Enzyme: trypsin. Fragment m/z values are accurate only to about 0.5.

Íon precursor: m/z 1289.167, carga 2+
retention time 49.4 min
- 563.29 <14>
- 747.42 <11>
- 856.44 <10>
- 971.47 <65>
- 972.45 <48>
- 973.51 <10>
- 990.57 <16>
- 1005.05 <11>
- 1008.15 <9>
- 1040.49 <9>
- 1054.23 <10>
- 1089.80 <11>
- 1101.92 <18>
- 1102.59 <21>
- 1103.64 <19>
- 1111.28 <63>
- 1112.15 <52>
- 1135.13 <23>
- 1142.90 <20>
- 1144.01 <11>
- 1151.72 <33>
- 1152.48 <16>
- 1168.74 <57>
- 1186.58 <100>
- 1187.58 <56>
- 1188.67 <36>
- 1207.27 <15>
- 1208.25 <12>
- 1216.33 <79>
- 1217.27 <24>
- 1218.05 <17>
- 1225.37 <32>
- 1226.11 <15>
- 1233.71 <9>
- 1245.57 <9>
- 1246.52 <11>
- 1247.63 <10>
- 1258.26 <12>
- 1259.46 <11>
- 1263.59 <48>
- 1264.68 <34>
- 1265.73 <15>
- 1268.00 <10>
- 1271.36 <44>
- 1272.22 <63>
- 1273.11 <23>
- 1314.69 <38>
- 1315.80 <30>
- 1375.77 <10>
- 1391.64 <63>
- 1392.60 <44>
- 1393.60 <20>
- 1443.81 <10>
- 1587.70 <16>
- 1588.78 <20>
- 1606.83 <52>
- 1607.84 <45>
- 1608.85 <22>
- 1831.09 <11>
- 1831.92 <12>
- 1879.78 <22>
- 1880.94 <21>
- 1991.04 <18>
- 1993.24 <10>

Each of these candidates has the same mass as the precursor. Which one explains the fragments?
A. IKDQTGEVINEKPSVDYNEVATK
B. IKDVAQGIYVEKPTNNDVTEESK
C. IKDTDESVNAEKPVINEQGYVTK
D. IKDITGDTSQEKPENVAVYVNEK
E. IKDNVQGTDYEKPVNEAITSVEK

Candidate E, IKDNVQGTDYEKPVNEAITSVEK. Count of matched b and y ions: 3 for A, 4 for B, 5 for C, 6 for D and 22 for E.

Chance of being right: 90%
Fragment assignments: y5 (563.29) | y7 +AI (747.42) | y9 +NE (990.57) | y11 +PV (1186.58) | y12 +K (1314.69) | y13 +E (1443.81) | y14 +Y (1606.83) | y17 +GTD (1879.78) | y19++ +VQ (1054.23) | y20++ +N (1111.28) | y21++ +D (1168.74) | b8 (856.44) | b9 +D (971.47) | b11 +YE (1263.59) | b12 +K (1391.64) | b14 +PV (1587.70) | b18++ (1008.15) | b21++ +TSV (1151.72) | b22++ +E (1216.33) | y14-H2O (1588.78) | y18-NH3 (1991.04) | b11-H2O (1245.57) | b11-NH3 (1246.52) | b9 iso1 (972.45) | y11 iso1 (1187.58) | b11-NH3 iso1 (1247.63) | b11 iso1 (1264.68) | y12 iso1 (1315.80) | b12 iso1 (1392.60) | y14 iso1 (1607.84) | y17 iso1 (1880.94)